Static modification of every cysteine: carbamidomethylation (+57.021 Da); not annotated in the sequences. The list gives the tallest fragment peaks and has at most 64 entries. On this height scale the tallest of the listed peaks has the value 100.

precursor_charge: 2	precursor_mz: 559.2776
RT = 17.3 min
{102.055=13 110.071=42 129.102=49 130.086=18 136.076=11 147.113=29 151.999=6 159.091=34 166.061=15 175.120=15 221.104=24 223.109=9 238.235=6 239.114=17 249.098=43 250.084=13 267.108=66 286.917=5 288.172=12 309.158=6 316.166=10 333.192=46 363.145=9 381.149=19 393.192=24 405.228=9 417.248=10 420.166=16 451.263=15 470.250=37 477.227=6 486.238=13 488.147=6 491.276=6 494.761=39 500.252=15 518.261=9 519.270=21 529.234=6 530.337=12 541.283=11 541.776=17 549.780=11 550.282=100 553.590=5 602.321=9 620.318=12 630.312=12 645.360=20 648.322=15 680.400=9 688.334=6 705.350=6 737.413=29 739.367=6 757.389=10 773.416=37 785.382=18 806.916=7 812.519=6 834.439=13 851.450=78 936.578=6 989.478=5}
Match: EHNGPIHWK
P(correct): 0.99
Chemical formula: C51H72N16O13; Mass error: -5.2 ppm; Share of listed intensity explained: 68%; Backbone bonds with an ion: 7 of 8; Protein's organism: Homo sapiens; Observed mass: 1116.541 Da
Fragment ions:
{102.055=13[a1] 110.071=42[imm. H] 129.102=49[y1-H2O] 130.086=18[y1-NH3] 136.076=11[?] 147.113=29[y1] 151.999=6[?] 159.091=34[imm. W] 166.061=15[?] 175.120=15[?] 221.104=24[?] 223.109=9[?] 238.235=6[?] 239.114=17[a2] 249.098=43[b2-H2O] 250.084=13[?] 267.108=66[b2] 286.917=5[?] 288.172=12[?] 309.158=6[?] 316.166=10[y2-NH3] 333.192=46[y2] 363.145=9[b3-H2O] 381.149=19[b3] 393.192=24[b7++] 405.228=9[int. GPIH] 417.248=10[?] 420.166=16[b4-H2O] 451.263=15[?] 470.250=37[y3] 477.227=6[b8-H2O++] 486.238=13[y8-NH3++] 488.147=6[?] 491.276=6[?] 494.761=39[y8++] 500.252=15[?] 518.261=9[?] 519.270=21[?] 529.234=6[?] 530.337=12[?] 541.283=11[?] 541.776=17[?] 549.780=11[?] 550.282=100[parent-H2O++] 553.590=5[?] 602.321=9[?] 620.318=12[a6] 630.312=12[b6-H2O] 645.360=20[?] 648.322=15[b6] 680.400=9[y5] 688.334=6[?] 705.350=6[?] 737.413=29[y6] 739.367=6[?] 757.389=10[?] 773.416=37[?] 785.382=18[b7] 806.916=7[?] 812.519=6[?] 834.439=13[y7-NH3] 851.450=78[y7] 936.578=6[?] 989.478=5[?]}

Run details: The sample was sourced from Homo sapiens. The protease here was trypsin. How were the ions fragmented? By HCD.